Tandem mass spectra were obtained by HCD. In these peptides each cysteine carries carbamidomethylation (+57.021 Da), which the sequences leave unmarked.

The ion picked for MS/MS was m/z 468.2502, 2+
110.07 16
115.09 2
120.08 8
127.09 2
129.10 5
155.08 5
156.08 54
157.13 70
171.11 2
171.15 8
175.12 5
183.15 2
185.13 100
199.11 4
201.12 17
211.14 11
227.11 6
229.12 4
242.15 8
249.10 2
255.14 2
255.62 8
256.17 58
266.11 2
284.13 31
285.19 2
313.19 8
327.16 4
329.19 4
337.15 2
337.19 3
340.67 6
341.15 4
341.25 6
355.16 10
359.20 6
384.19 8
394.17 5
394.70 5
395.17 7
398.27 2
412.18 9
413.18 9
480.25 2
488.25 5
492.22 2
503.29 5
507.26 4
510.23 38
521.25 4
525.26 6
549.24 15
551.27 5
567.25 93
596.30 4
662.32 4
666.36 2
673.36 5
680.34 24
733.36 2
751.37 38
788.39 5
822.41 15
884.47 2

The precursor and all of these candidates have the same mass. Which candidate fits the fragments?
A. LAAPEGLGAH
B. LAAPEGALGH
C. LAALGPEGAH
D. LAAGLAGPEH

C
Matched b and y fragment ions: 9 for A, 7 for B, 13 for C and 10 for D.

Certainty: 0.99
Ions assigned: 110.07 [imm(H)], 127.09 [int(GP-28)], 155.08 [int(GP)], 156.08 [y1], 157.13 [a2], 171.11 [int(LG)], 185.13 [b2], 227.11 [y2], 242.15 [int(ALG)], 255.62 [y5^2], 256.17 [b3], 284.13 [y3], 313.19 [int(AALG)], 340.67 [y7^2], 341.15 [int(GPEG)], 355.16 [int(PEGA)], 395.17 [y4-18], 413.18 [y4], 492.22 [y5-18], 510.23 [y5], 549.24 [y6-18], 567.25 [y6], 662.32 [y7-18], 680.34 [y7], 733.36 [y8-18], 751.37 [y8], 822.41 [y9]